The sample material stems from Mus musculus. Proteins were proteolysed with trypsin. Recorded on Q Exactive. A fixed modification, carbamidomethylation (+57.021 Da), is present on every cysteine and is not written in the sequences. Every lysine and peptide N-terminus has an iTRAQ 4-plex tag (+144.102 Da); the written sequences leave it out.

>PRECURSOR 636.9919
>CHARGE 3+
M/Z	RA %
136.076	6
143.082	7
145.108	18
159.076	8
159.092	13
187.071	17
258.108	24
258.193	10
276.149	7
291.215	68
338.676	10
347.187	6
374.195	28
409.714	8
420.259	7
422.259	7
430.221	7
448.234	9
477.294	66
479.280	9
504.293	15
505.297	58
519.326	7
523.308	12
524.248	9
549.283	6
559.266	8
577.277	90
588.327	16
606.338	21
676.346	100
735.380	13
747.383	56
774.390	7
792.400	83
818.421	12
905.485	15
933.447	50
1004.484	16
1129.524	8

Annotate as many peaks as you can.
ion	m/z
y1 +K	291.215
y2 +W	477.294
y3 +E	606.338
y4 +E	735.380
y5 +G	792.400
y6 +L	905.485
b1 +M	276.149
b2 +A	347.187
b3 +T	448.234
b4 +E	577.277
b5 +V	676.346
b6 +A	747.383
b7 +A	818.421
b8 +D	933.447
b9 +A	1004.484
y3-H2O	588.327
y5-H2O	774.390
b3-H2O	430.221
b4-H2O	559.266
a4	549.283
int AA	143.082
int AD-CO	159.076
int AD	187.071
int AAD	258.108
imm W	159.092
whole tag	145.108

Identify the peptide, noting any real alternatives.
MATEVAADALGEEWK
Certainty: secure, 99%
Other contenders: none close

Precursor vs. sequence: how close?
Referenced to the computed m/z of 636.9920, the error is -0.2 ppm.